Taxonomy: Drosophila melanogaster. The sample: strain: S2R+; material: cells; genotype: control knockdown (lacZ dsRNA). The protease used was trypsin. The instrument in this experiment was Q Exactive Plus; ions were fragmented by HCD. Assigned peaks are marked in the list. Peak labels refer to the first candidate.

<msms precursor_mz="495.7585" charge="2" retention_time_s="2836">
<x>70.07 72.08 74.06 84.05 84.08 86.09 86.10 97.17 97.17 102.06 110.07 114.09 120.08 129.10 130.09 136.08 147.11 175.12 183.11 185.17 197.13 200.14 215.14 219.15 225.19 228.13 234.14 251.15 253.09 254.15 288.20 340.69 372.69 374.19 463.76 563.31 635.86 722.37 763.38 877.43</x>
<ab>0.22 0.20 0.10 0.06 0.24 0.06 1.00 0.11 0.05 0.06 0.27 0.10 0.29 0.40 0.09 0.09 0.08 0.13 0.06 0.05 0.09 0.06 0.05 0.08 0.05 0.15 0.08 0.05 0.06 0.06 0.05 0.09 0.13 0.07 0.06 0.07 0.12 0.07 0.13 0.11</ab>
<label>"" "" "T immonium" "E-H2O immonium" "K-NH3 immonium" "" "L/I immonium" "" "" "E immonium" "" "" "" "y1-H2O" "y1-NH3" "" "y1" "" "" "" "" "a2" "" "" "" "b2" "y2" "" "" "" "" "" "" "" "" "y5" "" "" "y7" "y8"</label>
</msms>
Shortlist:
1) INAETDISK - 99%
Modifications: none; Theoretical neutral mass: 989.5029 Da; Precursor error: -0.5 ppm; Matched intensity: 50%; Taxon: Drosophila melanogaster; Stretches of unproven order: A3-E4, T5-I7